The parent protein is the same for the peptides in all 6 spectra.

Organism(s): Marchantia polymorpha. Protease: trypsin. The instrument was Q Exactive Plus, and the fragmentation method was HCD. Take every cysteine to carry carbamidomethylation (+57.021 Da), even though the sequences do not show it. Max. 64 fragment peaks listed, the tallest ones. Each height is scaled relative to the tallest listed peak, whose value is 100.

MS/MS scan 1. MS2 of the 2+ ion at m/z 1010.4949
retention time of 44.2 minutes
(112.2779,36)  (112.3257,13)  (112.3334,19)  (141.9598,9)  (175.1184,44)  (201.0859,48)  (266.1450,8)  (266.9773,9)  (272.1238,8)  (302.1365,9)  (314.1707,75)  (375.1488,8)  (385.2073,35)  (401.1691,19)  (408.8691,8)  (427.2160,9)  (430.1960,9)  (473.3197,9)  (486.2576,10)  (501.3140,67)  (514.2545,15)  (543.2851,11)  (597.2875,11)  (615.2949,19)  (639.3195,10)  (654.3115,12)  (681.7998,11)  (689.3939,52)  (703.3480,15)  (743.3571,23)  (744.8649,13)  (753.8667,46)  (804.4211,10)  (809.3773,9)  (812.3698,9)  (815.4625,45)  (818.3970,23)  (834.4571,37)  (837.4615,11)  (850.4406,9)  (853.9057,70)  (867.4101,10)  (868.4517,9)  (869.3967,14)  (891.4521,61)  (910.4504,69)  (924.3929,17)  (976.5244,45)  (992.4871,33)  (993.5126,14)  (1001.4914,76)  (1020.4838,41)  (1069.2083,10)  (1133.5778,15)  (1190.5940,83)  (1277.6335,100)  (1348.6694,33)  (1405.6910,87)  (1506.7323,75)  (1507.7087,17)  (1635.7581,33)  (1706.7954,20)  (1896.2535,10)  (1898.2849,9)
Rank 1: AEIAETGASGLESDSTPTKR
Chance of being right: 99%
Other possibilities: none found
Peak labels: 175.1184 y1+, 501.3140 y4+, 689.3939 y6+, 804.4211 y7+, 891.4521 y8+, 1020.4838 y9+, 1133.5778 y10+, 1190.5940 y11+, 1277.6335 y12+, 639.3195 y12++, 1348.6694 y13+, 1405.6910 y14+, 703.3480 y14++, 1506.7323 y15+, 753.8667 y15++, 1635.7581 y16+, 818.3970 y16++, 1706.7954 y17+, 853.9057 y17++, 910.4504 y18++, 201.0859 b2+, 314.1707 b3+, 385.2073 b4+, 514.2545 b5+, 615.2949 b6+, 743.3571 b8+, 744.8649 y15-H2O++, 809.3773 y16-H2O++, 597.2875 b6-H2O+, 654.3115 b7-H2O+, 812.3698 b9-H2O+, 869.3967 b10-H2O+, 486.2576 a5+, 1001.4914 prec-H2O++, 302.1365 internal AET, 401.1691 internal DSTP

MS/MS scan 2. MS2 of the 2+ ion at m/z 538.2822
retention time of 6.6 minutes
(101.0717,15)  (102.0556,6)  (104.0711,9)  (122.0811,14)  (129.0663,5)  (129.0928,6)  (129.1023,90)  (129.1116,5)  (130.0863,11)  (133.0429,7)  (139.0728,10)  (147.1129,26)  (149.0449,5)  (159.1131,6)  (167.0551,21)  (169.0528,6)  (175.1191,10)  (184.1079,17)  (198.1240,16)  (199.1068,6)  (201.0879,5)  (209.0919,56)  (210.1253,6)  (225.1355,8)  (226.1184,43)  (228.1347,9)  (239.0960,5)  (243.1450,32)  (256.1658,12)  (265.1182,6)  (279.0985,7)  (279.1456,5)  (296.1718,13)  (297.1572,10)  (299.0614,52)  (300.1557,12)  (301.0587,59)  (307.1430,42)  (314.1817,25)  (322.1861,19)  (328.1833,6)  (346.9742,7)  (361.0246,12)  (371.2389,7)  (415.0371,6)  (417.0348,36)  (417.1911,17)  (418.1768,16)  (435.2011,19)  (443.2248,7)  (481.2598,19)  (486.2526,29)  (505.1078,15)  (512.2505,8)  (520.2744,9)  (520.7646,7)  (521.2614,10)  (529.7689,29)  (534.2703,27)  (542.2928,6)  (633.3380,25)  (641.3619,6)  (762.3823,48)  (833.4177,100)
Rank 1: NKAEVVQCK
Chance of being right: 99%
Other possibilities: none found
Peak labels: 147.1129 y1+, 307.1430 y2+, 435.2011 y3+, 534.2703 y4+, 633.3380 y5+, 762.3823 y6+, 833.4177 y7+, 481.2598 y8++, 243.1450 b2+, 314.1817 b3+, 443.2248 b4+, 542.2928 b5+, 641.3619 b6+, 129.1023 y1-H2O+, 130.0863 y1-NH3+, 417.1911 y3-H2O+, 418.1768 y3-NH3+, 225.1355 b2-H2O+, 226.1184 b2-NH3+, 296.1718 b3-H2O+, 297.1572 b3-NH3+, 529.7689 prec-NH3++, 201.0879 internal AE, 228.1347 internal VQ, 300.1557 internal AEV, 101.0717 immonium Q, 102.0556 immonium E, 133.0429 immonium C(cam)

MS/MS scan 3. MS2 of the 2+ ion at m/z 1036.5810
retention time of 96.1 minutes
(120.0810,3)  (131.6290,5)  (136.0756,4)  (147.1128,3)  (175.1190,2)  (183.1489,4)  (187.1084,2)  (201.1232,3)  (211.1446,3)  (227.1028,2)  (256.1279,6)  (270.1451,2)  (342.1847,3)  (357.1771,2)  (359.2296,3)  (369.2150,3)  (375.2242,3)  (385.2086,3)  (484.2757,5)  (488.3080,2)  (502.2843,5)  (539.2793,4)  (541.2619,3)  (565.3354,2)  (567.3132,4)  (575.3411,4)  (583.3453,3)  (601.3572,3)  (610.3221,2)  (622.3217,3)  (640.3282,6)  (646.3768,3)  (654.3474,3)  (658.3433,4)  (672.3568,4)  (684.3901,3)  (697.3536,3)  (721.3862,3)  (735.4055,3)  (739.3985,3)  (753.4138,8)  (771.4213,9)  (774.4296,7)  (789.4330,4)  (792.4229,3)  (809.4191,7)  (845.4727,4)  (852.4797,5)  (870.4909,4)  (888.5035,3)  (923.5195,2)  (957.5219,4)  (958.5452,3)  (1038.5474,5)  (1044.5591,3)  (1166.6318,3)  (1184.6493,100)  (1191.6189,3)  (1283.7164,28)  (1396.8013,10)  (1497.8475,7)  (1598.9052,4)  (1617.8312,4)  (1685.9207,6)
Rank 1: VSSISTTLVPELAGAASILDK
Chance of being right: 99%
Other possibilities: none found
Peak labels: 147.1128 y1+, 375.2242 y3+, 488.3080 y4+, 575.3411 y5+, 646.3768 y6+, 774.4296 y8+, 845.4727 y9+, 958.5452 y10+, 1184.6493 y12+, 1283.7164 y13+, 1396.8013 y14+, 1497.8475 y15+, 1598.9052 y16+, 1685.9207 y17+, 187.1084 b2+, 789.4330 b8+, 888.5035 b9+, 1166.6318 y12-H2O+, 256.1279 b3-H2O+, 369.2150 b4-H2O+, 658.3433 b7-H2O+, 771.4213 b8-H2O+, 870.4909 b9-H2O+, 201.1232 internal SI, 227.1028 internal PE, 539.2793 internal PELAGA
Likely interfering peptide: LMPLPESLFSPSGDLIVEK, 2+, precursor 1036.55. Ions: 342.1847 b3+, 957.5219 y9+, 1044.5591 y10+, 1191.6189 y11+, 1617.8312 y15+

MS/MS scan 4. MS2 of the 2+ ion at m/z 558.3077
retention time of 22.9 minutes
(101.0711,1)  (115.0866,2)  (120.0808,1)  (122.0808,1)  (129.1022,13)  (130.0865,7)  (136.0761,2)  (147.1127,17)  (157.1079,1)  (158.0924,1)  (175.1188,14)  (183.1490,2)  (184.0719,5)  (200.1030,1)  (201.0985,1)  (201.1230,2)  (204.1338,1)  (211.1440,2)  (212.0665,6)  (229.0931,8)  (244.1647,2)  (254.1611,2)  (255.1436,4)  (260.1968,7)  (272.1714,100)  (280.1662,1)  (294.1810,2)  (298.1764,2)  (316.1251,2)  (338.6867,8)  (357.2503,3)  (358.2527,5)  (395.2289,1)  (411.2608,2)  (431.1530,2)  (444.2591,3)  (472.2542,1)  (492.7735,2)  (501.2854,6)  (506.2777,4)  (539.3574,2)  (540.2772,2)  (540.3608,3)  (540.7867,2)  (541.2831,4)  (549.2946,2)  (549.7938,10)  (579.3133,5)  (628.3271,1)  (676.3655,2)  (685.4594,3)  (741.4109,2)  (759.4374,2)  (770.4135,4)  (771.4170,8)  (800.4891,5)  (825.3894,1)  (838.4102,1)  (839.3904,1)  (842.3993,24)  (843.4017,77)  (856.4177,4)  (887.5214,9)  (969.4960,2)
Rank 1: NNSDKPSLLK
Chance of being right: 99%
Other possibilities: none found
Peak labels: 147.1127 y1+, 260.1968 y2+, 685.4594 y6+, 800.4891 y7+, 887.5214 y8+, 444.2591 y8++, 501.2854 y9++, 229.0931 b2+, 316.1251 b3+, 431.1530 b4+, 856.4177 b8+, 969.4960 b9+, 129.1022 y1-H2O+, 130.0865 y1-NH3+, 539.3574 y5-H2O+, 492.7735 y9-NH3++, 212.0665 b2-NH3+, 838.4102 b8-H2O+, 839.3904 b8-NH3+, 201.0985 a2+, 549.2946 prec-H2O++, 549.7938 prec-NH3++, 280.1662 internal PSL-H2O, 298.1764 internal PSL, 411.2608 internal PSLL

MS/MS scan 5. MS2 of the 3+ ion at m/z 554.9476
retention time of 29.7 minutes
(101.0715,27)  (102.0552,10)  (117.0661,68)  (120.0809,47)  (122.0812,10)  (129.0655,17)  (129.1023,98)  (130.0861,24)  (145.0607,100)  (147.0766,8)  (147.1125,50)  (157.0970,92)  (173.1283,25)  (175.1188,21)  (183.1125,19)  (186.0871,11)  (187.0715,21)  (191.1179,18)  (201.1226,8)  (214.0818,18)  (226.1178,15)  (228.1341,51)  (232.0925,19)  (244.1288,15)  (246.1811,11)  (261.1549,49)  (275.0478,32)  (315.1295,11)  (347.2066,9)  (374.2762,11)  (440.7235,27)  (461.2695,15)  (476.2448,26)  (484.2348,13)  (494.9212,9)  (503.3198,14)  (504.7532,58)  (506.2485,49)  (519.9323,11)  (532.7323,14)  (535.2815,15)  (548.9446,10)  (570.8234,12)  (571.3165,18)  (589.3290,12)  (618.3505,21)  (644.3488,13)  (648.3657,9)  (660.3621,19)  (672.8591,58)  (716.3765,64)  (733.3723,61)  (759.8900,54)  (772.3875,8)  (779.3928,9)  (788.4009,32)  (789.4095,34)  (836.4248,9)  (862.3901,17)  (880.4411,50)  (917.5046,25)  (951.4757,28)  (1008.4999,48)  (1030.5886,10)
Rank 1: SGSSGEQLKEAQSINK
Chance of being right: 99%
Other possibilities: none found
Peak labels: 147.1125 y1+, 261.1549 y2+, 461.2695 y4+, 589.3290 y5+, 660.3621 y6+, 789.4095 y7+, 917.5046 y8+, 1030.5886 y9+, 644.3488 y11++, 672.8591 y12++, 716.3765 y13++, 759.8900 y14++, 788.4009 y15++, 145.0607 b2+, 232.0925 b3+, 129.1023 y1-H2O+, 130.0861 y1-NH3+, 244.1288 y2-NH3+, 571.3165 y5-H2O+, 772.3875 y7-NH3+, 570.8234 y10-H2O++, 779.3928 y15-H2O++, 214.0818 b3-H2O+, 117.0661 a2+, 548.9446 prec-H2O+++, 173.1283 internal SI-CO, 183.1125 internal SI-H2O, 187.0715 internal GE, 201.1226 internal SI, 315.1295 internal GEQ, 101.0715 immonium Q, 102.0552 immonium E
Likely interfering peptide: VGAFDDEKVK, 2+, precursor 554.29. Ions: 157.0970 b2+, 228.1341 b3+, 246.1811 y2+, 374.2762 y3+, 503.3198 y4+, 733.3723 y6+, 862.3901 b8+, 880.4411 y7+, 951.4757 y8+, 1008.4999 y9+

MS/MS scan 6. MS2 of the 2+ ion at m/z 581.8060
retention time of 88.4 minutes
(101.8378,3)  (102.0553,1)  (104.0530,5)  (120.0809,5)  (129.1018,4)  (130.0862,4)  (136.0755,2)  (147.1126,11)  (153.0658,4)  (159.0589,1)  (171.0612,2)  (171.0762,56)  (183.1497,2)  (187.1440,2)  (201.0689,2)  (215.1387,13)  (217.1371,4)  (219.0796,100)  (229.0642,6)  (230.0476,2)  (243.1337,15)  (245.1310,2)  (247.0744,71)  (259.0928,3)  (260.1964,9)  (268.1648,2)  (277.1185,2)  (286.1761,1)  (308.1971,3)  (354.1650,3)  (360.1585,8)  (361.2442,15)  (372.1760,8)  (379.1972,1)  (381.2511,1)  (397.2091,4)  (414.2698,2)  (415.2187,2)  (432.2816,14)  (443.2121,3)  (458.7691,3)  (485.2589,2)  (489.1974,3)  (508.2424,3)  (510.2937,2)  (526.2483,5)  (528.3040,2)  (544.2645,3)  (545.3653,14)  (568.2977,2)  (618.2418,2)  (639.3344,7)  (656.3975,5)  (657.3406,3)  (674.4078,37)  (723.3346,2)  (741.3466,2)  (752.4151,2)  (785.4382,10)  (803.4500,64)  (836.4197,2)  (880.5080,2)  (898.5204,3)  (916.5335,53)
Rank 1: DMLEELATLK
Chance of being right: 99%
Other possibilities: none found
Peak labels: 147.1126 y1+, 260.1964 y2+, 361.2442 y3+, 432.2816 y4+, 545.3653 y5+, 674.4078 y6+, 803.4500 y7+, 916.5335 y8+, 458.7691 y8++, 247.0744 b2+, 360.1585 b3+, 489.1974 b4+, 618.2418 b5+, 129.1018 y1-H2O+, 130.0862 y1-NH3+, 414.2698 y4-H2O+, 656.3975 y6-H2O+, 785.4382 y7-H2O+, 898.5204 y8-H2O+, 229.0642 b2-H2O+, 219.0796 a2+, 187.1440 internal TL-CO, 215.1387 internal TL, 217.1371 internal ML-CO, 243.1337 internal LE, 245.1310 internal ML, 259.0928 internal EE, 268.1648 internal LAT-H2O, 286.1761 internal LAT, 354.1650 internal LEE-H2O, 372.1760 internal LEE, 415.2187 internal ELAT, 443.2121 internal EELA, 485.2589 internal LEEL, 102.0553 immonium E, 104.0530 immonium M

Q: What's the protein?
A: Kinesin-like calmodulin-binding protein (AXG93_4225s1170, A0A176WSK4).

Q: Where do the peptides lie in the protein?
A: VSSISTTLVPELAGAASILDK (212-232), NNSDKPSLLK (354-363), NKAEVVQCK (526-534), DMLEELATLK (818-827), AEIAETGASGLESDSTPTKR (866-885), SGSSGEQLKEAQSINK (1314-1329).

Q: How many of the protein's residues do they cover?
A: Covered residues: 86/1457 (6%).